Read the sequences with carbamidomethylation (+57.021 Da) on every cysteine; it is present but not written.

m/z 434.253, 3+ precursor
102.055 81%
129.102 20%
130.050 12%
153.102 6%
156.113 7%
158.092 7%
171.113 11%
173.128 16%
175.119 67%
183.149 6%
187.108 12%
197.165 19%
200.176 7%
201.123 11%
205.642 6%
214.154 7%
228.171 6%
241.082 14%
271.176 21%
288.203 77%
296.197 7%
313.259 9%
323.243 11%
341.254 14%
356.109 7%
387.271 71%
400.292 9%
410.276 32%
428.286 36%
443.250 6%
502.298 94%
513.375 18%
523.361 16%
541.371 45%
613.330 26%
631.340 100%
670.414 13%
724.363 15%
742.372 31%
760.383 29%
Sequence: KVLSLEEDVLR, 99%
Elemental formula: C57H101N15O19 | Theoretical neutral mass: 1299.7398 Da | Intensity explained: 86% | Bonds covered: 9 of 10 | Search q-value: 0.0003 | Taxon: Homo sapiens | Measured neutral mass: 1299.737 Da
Labelled peaks: y(1) (175.119); y(2) (288.203); y(3) (387.271); y(4) (502.298); y(5) (631.340); y(6) (760.383); b(2) (228.171); b(3) (341.254); b(4) (428.286); b(5) (541.371); b(6) (670.414); y(1)-NH3 (158.092); y(2)-NH3 (271.176); y(5)-H2O (613.330); y(6)-H2O (742.372); b(3)-H2O (323.243); b(4)-H2O (410.276); b(4)-H2O++ (205.642); b(5)-H2O (523.361); a(2) (200.176); a(3) (313.259); a(4) (400.292); a(5) (513.375); int LS-CO (173.128); int LS (201.123); int LSLE (443.250); imm(E) (102.055)

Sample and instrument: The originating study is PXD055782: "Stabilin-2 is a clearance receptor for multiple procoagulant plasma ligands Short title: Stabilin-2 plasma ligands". This sample is of Homo sapiens origin. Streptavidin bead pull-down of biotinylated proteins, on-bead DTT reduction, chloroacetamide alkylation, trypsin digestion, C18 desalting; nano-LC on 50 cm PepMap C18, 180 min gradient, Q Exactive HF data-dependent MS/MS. Sample details: material: cultured cells incubated with human plasma; treatment: human plasma and biotin (TurboID proximity labeling); extract: streptavidin pull-down of biotinylated proteins. Protein cleavage by trypsin. Peptide fragmentation: HCD.